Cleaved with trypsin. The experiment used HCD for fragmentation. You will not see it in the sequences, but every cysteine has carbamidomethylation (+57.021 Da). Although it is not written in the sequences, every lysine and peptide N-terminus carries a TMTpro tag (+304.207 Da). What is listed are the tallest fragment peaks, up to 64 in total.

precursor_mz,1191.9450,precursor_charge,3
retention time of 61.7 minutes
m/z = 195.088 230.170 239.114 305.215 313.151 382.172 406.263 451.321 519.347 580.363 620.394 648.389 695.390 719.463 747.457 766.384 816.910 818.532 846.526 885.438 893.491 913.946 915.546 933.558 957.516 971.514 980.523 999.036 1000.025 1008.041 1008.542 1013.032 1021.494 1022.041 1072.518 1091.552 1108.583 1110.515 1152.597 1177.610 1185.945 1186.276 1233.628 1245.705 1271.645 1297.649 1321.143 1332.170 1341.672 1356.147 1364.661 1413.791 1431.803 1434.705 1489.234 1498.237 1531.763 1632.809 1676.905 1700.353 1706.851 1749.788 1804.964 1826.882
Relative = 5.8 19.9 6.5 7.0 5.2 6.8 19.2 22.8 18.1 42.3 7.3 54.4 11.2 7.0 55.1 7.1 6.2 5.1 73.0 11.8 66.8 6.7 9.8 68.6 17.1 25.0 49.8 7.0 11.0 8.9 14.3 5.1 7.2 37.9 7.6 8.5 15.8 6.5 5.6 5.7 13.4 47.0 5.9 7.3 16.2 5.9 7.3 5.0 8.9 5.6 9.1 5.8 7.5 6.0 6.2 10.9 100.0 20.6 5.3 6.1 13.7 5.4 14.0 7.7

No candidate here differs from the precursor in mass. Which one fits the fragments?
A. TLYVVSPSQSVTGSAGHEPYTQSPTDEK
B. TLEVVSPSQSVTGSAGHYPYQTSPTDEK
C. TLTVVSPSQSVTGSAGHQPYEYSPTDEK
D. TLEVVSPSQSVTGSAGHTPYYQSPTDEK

Chosen: D (TLEVVSPSQSVTGSAGHTPYYQSPTDEK).

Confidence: almost certain
Interpreted peaks: int GH 195.09; int HT 239.11; tag ion 305.22; int PSQ 313.15; b1 406.26; y1 451.32; b2 519.35; y2 580.36; a3 620.39; b3 648.39; y3 695.39; a4 719.46; b4 747.46; y10^2 766.38; y11^2 816.91; a5 818.53; b5 846.53; y12^2 885.44; y5 893.49; y13^2 913.95; b6-H2O 915.55; b6 933.56; b17^2 971.51; y6 980.52; b18-H2O^2 1013.03; y16^2 1021.49; b18^2 1022.04; y7-NH3 1091.55; y7 1108.58; precursor-H2O^3 1185.95; precursor-NH3^3 1186.28; b21^2 1233.63; b9 1245.71; y8 1271.65; b22^2 1297.65; y22^2 1321.14; b23-H2O^2 1332.17; y23-NH3^2 1356.15; y23^2 1364.66; b11-H2O 1413.79; b11 1431.80; y9 1434.71; b26-NH3^2 1489.23; y10 1531.76; y11 1632.81; b14 1676.91; b16 1804.96; y13 1826.88